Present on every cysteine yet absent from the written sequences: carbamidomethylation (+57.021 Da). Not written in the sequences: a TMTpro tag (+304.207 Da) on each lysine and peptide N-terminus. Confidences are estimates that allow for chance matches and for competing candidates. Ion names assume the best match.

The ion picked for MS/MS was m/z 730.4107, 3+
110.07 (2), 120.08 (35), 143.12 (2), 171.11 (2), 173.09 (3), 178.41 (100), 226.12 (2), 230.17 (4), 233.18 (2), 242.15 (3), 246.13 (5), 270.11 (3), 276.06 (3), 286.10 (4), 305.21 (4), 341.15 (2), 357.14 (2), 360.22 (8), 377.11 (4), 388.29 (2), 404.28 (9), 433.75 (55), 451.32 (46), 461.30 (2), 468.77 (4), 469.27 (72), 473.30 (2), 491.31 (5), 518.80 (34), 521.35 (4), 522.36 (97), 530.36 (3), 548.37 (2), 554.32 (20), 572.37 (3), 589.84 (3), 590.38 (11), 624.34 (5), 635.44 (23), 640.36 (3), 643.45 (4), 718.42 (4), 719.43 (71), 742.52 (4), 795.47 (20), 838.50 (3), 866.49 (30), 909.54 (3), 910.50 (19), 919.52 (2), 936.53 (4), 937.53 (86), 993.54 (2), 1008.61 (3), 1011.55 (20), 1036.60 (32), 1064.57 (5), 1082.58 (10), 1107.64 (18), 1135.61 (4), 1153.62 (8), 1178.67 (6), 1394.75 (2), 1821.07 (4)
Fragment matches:
522.36,y2
937.53,b6
719.43,b4
451.32,y1
120.08,imm(F)
1036.60,b7
866.49,b5
635.44,y3
795.47,y4
1011.55,y6
910.50,y5
1107.64,b8
590.38,b3
1082.58,y7
404.28,b1
1153.62,y8
1178.67,b9
1064.57,y7-18
491.31,b2
1135.61,y8-18
305.21,whole tag
377.11,int. TDC
1008.61,a7
276.06,int. DC
242.15,int. AVA
909.54,a6
572.37,b3-18
173.09,int. AT
838.50,a5
171.11,int. AV
1394.75,b11
993.54,y6-18
143.12,int. AV-28
919.52,b6-18
473.30,b2-18
Possible sequences:
1) VSVEFAVAATDCIAK | confident
Mods: only the fixed ones | Chemical formula: C85[13C]14H163N19[15N]4O29S | Theoretical neutral mass: 2188.2059 Da | Intensity explained: 62% | From protein: Alpha-2-HS-glycoprotein (AHSG, P12763) | Taxon: Bos taurus | Peptide ends: one end was not made by the enzyme | Stretches of unproven order: none

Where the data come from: The sample comes from Homo sapiens. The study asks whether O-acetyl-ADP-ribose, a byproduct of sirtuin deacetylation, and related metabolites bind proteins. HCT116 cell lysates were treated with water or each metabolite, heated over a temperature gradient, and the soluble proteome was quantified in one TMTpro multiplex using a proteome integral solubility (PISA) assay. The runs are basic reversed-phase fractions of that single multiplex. Sample conditions: strain: HCT116; material: cell lysate; extract: soluble fraction after 48-58 °C heat gradient; multiplexed treatments: water control, O-acetyl-ADP-ribose, ADP-ribose, nicotinamide, NAD, AMP (1 mM each). The protein sample was treated with trypsin for digestion. For these measurements the instrument was Orbitrap Fusion Lumos and fragmentation was done by HCD.